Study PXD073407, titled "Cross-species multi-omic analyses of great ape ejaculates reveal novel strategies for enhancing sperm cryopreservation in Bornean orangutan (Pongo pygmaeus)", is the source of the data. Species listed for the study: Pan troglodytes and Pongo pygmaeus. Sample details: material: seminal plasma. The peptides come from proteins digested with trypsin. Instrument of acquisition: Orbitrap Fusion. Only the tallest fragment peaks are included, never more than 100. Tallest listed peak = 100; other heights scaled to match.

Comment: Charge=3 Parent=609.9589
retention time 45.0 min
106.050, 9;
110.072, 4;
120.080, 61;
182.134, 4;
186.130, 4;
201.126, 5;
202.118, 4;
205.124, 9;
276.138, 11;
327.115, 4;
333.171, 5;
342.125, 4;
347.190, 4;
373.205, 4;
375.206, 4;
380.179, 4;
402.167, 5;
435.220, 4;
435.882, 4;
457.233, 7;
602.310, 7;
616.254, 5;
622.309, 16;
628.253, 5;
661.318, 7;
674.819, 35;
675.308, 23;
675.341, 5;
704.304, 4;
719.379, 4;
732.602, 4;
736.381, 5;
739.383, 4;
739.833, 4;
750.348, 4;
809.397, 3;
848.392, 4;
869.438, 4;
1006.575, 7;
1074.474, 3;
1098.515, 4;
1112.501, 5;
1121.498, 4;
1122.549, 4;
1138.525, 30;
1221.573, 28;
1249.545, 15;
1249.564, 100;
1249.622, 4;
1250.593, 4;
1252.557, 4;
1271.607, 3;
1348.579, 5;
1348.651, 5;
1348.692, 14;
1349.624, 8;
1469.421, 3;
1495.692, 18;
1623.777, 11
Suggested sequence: HSLFHPEDTGQVFQVS
Confidence: 98%
Molecular formula: C82H118N22O26 | Theoretical neutral mass: 1826.8588 Da | Precursor error: -2.1 ppm | Cleavages seen: 8 of 15 | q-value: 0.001 | Specificity: one end was not made by the enzyme | Order not shown by the fragments: H1-H5, P6-E7, D8-G10
What each peak is:
m/z 106.050: y1
m/z 110.072: imm(H)
m/z 120.080: imm(F)
m/z 333.171: y3
m/z 375.206: internal QVF
m/z 622.309: b5
m/z 628.253: internal PEDTGQ
m/z 674.819: b12^2
m/z 739.833: b13-NH3^2
m/z 848.392: b7
m/z 1121.498: b10
m/z 1249.564: b11
m/z 1348.651: b12
m/z 1495.692: b13
m/z 1623.777: b14